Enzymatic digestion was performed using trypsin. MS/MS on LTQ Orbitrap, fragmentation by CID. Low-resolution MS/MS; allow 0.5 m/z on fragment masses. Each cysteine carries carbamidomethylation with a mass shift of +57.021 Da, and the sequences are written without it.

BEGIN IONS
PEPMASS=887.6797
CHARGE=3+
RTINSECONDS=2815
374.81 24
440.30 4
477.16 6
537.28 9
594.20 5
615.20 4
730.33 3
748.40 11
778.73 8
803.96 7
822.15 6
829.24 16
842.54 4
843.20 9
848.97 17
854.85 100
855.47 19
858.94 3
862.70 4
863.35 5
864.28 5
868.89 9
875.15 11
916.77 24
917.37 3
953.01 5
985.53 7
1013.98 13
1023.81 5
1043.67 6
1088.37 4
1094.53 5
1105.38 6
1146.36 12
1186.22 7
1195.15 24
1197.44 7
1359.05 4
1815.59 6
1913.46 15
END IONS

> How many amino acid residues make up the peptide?
Residues: 23.

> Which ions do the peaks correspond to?
374.81 y8++, 440.30 y4, 537.28 y5, 594.20 y6, 615.20 b5, 748.40 y8, 778.73 y14++, 829.24 b7, 843.20 y15++, 854.85 parent-H3PO4+++, 916.77 y16++, 985.53 b17-H3PO4++, 1013.98 b18-H3PO4++, 1023.81 y18++, 1088.37 b9-NH3, 1146.36 b21-H3PO4++, 1195.15 b22-H3PO4++ or b21++, 1197.44 y21++, 1913.46 b15

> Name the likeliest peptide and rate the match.
(-17.03)-QRPSYDVFEDS(+79.97)DDS(+79.97)EPGGPPAPR - 0.99